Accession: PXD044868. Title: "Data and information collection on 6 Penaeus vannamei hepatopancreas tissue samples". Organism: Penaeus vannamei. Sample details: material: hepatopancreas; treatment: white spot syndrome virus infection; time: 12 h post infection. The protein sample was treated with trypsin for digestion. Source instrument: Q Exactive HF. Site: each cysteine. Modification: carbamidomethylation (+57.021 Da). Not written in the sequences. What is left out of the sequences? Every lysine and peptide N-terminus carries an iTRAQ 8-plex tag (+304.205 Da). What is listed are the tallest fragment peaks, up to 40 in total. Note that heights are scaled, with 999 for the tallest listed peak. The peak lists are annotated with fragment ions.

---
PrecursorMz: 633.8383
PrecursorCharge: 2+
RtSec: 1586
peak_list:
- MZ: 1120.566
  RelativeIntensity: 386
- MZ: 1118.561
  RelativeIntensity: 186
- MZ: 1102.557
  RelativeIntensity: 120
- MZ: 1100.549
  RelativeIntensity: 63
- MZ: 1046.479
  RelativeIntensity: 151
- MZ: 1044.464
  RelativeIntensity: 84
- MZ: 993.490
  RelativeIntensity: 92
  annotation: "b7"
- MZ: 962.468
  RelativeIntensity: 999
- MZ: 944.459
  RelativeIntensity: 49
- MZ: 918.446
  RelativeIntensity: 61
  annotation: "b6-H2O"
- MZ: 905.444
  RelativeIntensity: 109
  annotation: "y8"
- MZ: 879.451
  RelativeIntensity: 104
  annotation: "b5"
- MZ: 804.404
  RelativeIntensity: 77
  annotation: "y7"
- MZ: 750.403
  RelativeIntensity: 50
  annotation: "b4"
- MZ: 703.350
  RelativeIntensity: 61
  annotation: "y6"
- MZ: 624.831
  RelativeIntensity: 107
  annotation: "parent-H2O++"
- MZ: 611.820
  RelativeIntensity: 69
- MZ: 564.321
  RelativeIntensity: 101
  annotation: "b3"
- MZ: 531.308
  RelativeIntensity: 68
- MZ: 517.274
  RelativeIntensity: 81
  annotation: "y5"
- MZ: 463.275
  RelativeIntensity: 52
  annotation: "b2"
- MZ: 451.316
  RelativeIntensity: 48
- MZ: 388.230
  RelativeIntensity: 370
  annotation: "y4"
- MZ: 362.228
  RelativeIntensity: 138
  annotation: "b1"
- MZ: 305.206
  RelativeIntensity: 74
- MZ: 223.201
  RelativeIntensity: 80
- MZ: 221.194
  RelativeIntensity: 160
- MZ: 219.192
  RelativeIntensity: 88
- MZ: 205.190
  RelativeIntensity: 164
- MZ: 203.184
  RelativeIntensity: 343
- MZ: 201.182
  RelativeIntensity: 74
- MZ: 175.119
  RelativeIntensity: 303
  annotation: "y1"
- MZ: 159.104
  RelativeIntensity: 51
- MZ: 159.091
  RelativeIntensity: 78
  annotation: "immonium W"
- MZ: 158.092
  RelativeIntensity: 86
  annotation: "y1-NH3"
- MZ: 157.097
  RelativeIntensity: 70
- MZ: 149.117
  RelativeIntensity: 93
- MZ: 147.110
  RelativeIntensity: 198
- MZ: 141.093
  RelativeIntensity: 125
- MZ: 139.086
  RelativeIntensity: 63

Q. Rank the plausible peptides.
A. GTTWEGGVR
Est. probability: 99%

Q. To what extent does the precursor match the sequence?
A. We calculate m/z 633.8408, so the error is -4.0 ppm.

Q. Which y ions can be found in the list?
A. y1, y4, y5, y6, y7 and y8.